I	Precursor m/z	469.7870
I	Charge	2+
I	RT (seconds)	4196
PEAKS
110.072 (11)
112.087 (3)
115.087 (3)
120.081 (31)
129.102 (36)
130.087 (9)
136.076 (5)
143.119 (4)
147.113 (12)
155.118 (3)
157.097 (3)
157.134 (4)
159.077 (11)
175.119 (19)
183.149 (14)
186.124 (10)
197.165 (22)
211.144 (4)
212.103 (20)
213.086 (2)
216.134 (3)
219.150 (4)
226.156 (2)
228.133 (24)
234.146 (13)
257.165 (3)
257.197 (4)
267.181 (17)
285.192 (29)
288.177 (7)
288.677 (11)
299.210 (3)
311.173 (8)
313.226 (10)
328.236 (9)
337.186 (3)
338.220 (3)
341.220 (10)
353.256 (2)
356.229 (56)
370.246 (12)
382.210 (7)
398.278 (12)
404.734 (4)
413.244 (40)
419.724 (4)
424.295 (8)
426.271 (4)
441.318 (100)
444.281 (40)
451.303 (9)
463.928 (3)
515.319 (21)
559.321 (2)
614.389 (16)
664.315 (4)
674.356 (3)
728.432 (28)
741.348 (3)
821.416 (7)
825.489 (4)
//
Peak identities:
  147.113 y1
  234.146 y2
  444.281 y4
  515.319 y5
  614.389 y6
  728.432 y7
  825.489 y8
  413.244 y8 2+
  211.144 b2
  129.102 y1-H2O
  130.087 y1-NH3
  216.134 y2-H2O
  426.271 y4-H2O
  404.734 y8-NH3 2+
  183.149 a2
  311.173 internal-PNV
  382.210 internal-PNVA
Candidates, best first:
  LPNVAPLSK (confidence 99%)
PTMs: none
Calculated monoisotopic mass: 937.5597 Da
Precursor error: -0.2 ppm
Intensity explained: 34%
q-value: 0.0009
Measured neutral mass: 937.559 Da
Residues the ladder does not order: P6-L7

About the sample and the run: Protease for the digest: trypsin. The instrument in this experiment was Q Exactive.